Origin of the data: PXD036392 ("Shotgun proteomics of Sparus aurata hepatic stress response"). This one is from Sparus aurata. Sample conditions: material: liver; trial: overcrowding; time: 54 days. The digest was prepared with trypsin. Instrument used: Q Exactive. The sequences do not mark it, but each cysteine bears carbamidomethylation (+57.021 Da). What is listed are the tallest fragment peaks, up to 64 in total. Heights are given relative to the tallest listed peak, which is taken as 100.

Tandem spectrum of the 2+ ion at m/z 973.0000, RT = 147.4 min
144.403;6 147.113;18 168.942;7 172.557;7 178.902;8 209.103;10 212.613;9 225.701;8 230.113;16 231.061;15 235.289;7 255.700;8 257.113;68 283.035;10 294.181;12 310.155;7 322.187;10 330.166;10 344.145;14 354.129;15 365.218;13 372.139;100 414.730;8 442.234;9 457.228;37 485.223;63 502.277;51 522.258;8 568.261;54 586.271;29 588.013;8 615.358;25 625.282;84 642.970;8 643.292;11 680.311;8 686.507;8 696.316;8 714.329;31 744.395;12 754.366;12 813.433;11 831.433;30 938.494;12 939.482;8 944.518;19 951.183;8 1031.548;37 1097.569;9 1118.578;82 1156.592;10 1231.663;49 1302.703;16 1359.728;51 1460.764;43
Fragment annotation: y1 +K at 147.113, y2 +F at 294.181, y3 +A at 365.218, y4 +H at 502.277, y5 +L at 615.358, y6 +E at 744.395, y7 +S at 831.433, y8 +L at 944.518, y9 +S at 1031.548, y10 +S at 1118.578, y11 +L at 1231.663, y12 +A at 1302.703, y13 +G at 1359.728, y14 +T at 1460.764, b2 +[Formyl]-ID at 257.113, b3 +D at 372.139, b4 +L at 485.223, b5 +T at 586.271, b6 +G at 643.292, b7 +A at 714.329, b3-H2O at 354.129, b5-H2O at 568.261, b6-H2O at 625.282, b7-H2O at 696.316, a3 at 344.145, a4 at 457.228, internal-HA at 209.103, internal-TGA at 230.113, internal-DD at 231.061, internal-LHA at 322.187, internal-DLT at 330.166
Peptide call: [Formyl]-IDDLTGALSSLSELHAFK, probability 0.90
Modified residues: formylation on the N-terminus | Matched intensity: 84% | Cleavages seen: 16 of 17 | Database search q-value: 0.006 | Protein: Alpha-2 globin (Q19LH2) | Position in protein: 75-92 | Taxon: Sparus aurata | Precursor neutral mass: 1943.985 Da